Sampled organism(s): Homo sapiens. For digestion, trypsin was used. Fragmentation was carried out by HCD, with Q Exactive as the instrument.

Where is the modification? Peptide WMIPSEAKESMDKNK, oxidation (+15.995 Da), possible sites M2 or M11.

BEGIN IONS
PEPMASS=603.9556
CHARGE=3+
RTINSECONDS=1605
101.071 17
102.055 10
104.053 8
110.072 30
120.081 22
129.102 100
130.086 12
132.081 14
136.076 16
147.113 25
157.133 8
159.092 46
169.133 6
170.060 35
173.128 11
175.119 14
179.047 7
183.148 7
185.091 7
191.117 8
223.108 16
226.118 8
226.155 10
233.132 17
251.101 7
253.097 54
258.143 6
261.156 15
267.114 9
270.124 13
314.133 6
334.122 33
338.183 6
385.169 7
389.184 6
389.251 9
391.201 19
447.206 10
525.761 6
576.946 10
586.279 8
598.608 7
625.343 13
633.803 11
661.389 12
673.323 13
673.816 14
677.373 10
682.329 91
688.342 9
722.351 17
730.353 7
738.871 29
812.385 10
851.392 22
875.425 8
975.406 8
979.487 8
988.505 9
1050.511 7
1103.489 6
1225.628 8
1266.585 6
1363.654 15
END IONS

M2, not M11, is consistent with b(2) at 334.122, y(12) 2+ at 682.329 and y(13) 2+ at 738.871. Result: site M2, WM(+15.99)IPSEAKESMDKNK.

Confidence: 0.99
Assignments: 147.113 (y(1)), 261.156 (y(2)), 389.251 (y(3)), 722.351 (y(6)), 851.392 (y(7)), 979.487 (y(8)), 525.761 (y(9) 2+), 633.803 (y(11) 2+), 1363.654 (y(12)), 682.329 (y(12) 2+), 738.871 (y(13) 2+), 812.385 (y(14) 2+), 334.122 (b(2)), 447.206 (b(3)), 129.102 (y(1)-H2O), 130.086 (y(1)-NH3), 673.323 (y(12)-H2O 2+), 673.816 (y(12)-NH3 2+), 730.353 (y(13)-NH3 2+), 270.124 (b(2)-CH4SO), 185.091 (PS internal), 258.143 (KE internal), 314.133 (PSE internal), 385.169 (PSEA internal), 102.055 (Imm-E), 104.053 (Imm-M), 159.092 (Imm-W)